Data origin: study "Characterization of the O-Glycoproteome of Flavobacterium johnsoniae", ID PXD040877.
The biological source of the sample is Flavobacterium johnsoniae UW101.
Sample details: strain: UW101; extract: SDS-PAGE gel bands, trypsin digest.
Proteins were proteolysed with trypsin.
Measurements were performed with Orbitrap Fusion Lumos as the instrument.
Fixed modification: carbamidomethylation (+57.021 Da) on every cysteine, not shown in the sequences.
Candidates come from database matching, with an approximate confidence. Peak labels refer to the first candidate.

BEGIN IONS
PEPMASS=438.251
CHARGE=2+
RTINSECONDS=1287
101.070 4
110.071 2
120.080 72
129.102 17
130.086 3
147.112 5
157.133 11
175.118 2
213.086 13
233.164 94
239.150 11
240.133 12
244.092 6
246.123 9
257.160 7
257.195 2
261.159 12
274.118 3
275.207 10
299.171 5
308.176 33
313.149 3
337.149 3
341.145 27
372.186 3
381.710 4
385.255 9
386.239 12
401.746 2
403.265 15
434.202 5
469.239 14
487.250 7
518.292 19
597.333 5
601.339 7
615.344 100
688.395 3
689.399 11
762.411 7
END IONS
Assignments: 147.112: y1 +K, 275.207: y2 +K, 403.265: y3 +Q, 518.292: y4 +D, 615.344: y5 +P, 308.176: y5^2+, 762.411: y6 +F, 381.710: y6^2+, 261.159: b2 +LF, 129.102: y1-H2O, 130.086: y1-NH3, 257.195: y2-H2O, 385.255: y3-H2O, 386.239: y3-NH3, 597.333: y5-H2O, 299.171: y5-H2O^2+, 233.164: a2, 213.086: int PD, 244.092: int DQ, 257.160: int QK, 341.145: int PDQ, 372.186: int DQK, 469.239: int PDQK, 101.070: Q immonium, 120.080: F immonium
Best candidate: LFPDQKK
Match confidence: very high
Modified residues: none | Theoretical neutral mass: 874.4913 Da | Explained intensity: 84% | Cleavages seen: 6 of 6 | Protein: Uncharacterized protein (Fjoh_1439, A5FJZ9) | Residues: 159-165 | Protein's organism: Flavobacterium johnsoniae | Neutral mass: 874.487 Da | Residues whose order the peaks leave open: none